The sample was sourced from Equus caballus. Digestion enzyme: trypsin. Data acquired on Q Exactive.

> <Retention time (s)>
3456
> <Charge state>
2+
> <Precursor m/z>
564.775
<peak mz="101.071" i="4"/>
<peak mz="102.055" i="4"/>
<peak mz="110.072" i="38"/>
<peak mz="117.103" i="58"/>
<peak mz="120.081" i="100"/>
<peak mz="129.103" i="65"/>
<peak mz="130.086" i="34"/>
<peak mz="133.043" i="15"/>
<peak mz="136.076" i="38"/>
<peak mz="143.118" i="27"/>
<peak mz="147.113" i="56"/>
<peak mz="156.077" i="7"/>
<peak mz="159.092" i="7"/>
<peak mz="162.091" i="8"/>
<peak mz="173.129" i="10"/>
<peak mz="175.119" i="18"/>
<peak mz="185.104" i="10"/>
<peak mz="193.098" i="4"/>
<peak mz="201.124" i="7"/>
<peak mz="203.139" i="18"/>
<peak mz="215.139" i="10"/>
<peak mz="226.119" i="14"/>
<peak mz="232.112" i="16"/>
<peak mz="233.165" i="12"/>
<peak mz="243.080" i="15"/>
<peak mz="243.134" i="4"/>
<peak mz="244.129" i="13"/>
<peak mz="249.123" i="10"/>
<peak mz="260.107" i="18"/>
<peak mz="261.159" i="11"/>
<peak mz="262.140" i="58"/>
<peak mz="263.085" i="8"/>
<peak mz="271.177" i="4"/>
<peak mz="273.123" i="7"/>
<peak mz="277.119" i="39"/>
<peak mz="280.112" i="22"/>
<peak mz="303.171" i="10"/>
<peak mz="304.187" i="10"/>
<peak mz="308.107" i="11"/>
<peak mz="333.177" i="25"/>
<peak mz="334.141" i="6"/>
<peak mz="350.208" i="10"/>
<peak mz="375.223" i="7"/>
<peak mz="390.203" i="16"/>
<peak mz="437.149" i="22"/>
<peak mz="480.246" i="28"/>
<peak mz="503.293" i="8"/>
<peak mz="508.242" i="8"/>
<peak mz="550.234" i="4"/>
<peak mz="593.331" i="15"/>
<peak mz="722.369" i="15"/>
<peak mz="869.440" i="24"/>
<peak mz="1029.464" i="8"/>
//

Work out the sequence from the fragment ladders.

A neutral mass of 1127.535 Da follows from the precursor at m/z 564.775 with charge 2+.

Here is the y series, read from the C-terminus and starting from water plus a proton (19.018):
y1 147.113: +128.095 = K
y2 262.140: +115.027 = D
y3 333.177: +71.037 = A
y4 480.246: +147.069 = F
y5 593.331: +113.085 = L/I
y6 722.369: +129.038 = E
y7 869.440: +147.071 = F
y8 1029.464: +160.024 = C(+57.02)
From the last y ion up to MH+: 99.08 = V

Peptide: VC[Carbamidomethyl]FELFADK | calculated mass: 1127.532 Da. The steps do not tell L from I, so the letters chosen there are not shown by the ladders.

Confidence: near certain
Assignments:
- imm E, 102.055
- imm F, 120.081
- y_1-H2O+, 129.103
- y_1-NH3+, 130.086
- imm C(cam), 133.043
- y_1+, 147.113
- EL-CO internal, 215.139
- a_2+, 232.112
- LF-CO internal, 233.165
- EL internal, 243.134
- y_2-H2O+, 244.129
- FE-CO internal, 249.123
- b_2+, 260.107
- LF internal, 261.159
- y_2+, 262.140
- FE internal, 277.119
- C[Carbamidomethyl]F-CO internal, 280.112
- C[Carbamidomethyl]F internal, 308.107
- y_3+, 333.177
- FAD internal, 334.141
- FEL internal, 390.203
- C[Carbamidomethyl]FE internal, 437.149
- y_4+, 480.246
- C[Carbamidomethyl]FEL internal, 550.234
- y_5+, 593.331
- y_6+, 722.369
- y_7+, 869.440
- y_8+, 1029.464